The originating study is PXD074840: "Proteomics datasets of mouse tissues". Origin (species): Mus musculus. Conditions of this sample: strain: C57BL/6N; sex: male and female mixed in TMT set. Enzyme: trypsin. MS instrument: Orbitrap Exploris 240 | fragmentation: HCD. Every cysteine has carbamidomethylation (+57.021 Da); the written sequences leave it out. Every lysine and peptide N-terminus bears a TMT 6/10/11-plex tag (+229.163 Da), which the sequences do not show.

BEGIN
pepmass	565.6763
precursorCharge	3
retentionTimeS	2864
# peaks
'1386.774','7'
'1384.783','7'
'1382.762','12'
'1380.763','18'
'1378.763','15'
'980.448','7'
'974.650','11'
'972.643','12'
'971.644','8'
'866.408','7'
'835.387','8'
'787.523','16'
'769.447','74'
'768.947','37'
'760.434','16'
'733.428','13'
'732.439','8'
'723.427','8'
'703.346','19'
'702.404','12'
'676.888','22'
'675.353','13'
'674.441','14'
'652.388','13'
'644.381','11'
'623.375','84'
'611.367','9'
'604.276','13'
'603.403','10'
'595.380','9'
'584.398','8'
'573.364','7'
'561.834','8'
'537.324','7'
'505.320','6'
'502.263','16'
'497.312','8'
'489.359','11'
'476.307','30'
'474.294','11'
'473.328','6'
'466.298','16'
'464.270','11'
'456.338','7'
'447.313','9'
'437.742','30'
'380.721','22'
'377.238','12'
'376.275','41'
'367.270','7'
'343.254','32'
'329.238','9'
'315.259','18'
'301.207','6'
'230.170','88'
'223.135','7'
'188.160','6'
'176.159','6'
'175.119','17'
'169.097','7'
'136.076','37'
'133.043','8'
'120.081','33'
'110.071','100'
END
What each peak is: 376.28 (y1), 367.27 (y2^2+), 497.31 (y4^2+), 561.83 (y5^2+), 611.37 (y6^2+), 676.89 (y7^2+), 343.25 (b1), 474.29 (b2), 573.36 (b3), 702.40 (b4), 315.26 (a1), 230.17 (tag ion)
Possible peptides:
  LMVEMEKK: 99%
Modifications: only the fixed ones
Elemental formula: C67[13C]12H138N13[15N]3O19S2
Calculated mass: 1694.0079 Da
Error: -0.5 ppm
Share of listed intensity explained: 23%
Bond coverage: 6 of 7
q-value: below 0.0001
Taxon: Mus musculus